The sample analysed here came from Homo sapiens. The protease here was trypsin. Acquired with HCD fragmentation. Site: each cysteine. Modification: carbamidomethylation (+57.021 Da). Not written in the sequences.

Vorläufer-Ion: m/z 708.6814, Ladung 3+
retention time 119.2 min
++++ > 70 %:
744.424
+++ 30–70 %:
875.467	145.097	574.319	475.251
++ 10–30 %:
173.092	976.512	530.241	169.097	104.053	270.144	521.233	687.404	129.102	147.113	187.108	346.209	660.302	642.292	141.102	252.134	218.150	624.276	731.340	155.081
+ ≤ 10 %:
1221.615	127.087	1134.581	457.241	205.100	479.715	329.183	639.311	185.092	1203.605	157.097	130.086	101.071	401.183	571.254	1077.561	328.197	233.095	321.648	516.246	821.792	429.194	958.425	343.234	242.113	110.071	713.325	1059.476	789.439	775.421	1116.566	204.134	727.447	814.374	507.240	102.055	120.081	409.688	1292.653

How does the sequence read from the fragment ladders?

Since the precursor at m/z 708.6814 has charge 3+, its neutral mass is 2123.022 Da.

y ions, from the C-terminus, starting at water plus a proton (19.018):
y1 147.113: +128.095 = K
y2 218.150: +71.037 = A
y3 346.209: +128.059 = Q
y4 475.251: +129.042 = E
y5 574.319: +99.068 = V
y6 687.404: +113.085 = L/I
y7 744.424: +57.020 = G
y8 875.467: +131.043 = M
y9 976.512: +101.045 = T
y10 1077.561: +101.049 = T
y11 1134.581: +57.020 = G
y12 1221.615: +87.034 = S
y13 1292.653: +71.038 = A
From the end of the y ladder to the whole peptide (MH+): 831.38 = residues left unassigned

We read the b series from the N-terminus, starting from a proton (1.007):
b2 173.092: +172.085 = a gap that may be A + T (this step gives no order)
b3 270.144: +97.052 = P
b? 660.302: +390.158 = residues left unassigned

Between the cleavages of b 660.302 and y 1292.653, by the precursor mass: 172.08 = a gap that may be A + T (this step gives no order)

Together the steps give [172.085]P[390.158][172.08]ASGTTMGLVEQAK, with each open stretch written as its mass. Read L as L or I.

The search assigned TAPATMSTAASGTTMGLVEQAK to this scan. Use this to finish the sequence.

172.085: TA, 172.085 by calculation
390.158: ATMS, 390.157 by calculation
172.08: TA, 172.085 by calculation
The peptide's calculated mass is 2123.024 Da.

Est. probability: 0.98
What each peak is: y7 744.42, y8 875.47, a2 145.10, y5 574.32, y4 475.25, b2 173.09, y9 976.51, int. AP 169.10, imm(M) 104.05, b3 270.14, y6 687.40, y1-H2O 129.10, y1 147.11, y3 346.21, b7 660.30, b7-H2O 642.29, int. AP-CO 141.10, b3-H2O 252.13, y2 218.15, b2-H2O 155.08, y12 1221.62, y11 1134.58, y4-H2O 457.24, int. TM-CO 205.10, y3-NH3 329.18, y12-H2O 1203.61, y1-NH3 130.09, imm(Q) 101.07, int. PATM 401.18, y10 1077.56, y3-H2O 328.20, int. TM 233.10, y11-H2O 1116.57, b9-H2O 814.37, imm(E) 102.06, y13 1292.65